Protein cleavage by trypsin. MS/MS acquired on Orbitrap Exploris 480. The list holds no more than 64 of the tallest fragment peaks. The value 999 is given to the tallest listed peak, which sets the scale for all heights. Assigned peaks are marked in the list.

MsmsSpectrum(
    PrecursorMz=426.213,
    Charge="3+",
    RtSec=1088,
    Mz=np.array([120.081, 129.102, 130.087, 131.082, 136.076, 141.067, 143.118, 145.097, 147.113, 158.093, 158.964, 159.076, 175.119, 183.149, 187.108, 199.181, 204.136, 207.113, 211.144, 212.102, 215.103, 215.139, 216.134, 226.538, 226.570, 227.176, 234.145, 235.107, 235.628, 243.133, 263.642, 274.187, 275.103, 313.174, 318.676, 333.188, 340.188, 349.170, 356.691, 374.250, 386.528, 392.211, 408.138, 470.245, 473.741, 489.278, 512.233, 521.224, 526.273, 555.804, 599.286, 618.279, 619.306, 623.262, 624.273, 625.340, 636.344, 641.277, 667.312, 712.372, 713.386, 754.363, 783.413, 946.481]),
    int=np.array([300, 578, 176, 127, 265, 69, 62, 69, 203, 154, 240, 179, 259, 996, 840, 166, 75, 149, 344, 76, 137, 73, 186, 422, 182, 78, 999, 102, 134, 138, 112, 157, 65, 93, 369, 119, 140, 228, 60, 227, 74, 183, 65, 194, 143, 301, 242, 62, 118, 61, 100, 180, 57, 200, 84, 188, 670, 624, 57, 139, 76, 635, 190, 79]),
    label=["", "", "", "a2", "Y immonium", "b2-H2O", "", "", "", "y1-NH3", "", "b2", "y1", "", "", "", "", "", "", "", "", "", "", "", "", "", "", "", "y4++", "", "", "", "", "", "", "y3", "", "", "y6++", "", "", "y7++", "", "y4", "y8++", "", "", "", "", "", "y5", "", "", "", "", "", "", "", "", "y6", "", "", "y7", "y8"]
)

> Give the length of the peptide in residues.
Its length is 12 residues.

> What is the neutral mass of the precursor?
1275.617 Da, i.e. (m/z − 1.00728) × 3.

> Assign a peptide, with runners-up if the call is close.
TGTAYALEHGTR, probability 0.99

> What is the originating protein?
Epoxide hydrolase N-terminal domain-containing protein (FOMPIDRAFT_1030016, S8FI21, Fomitopsis schrenkii), residues 253 to 264.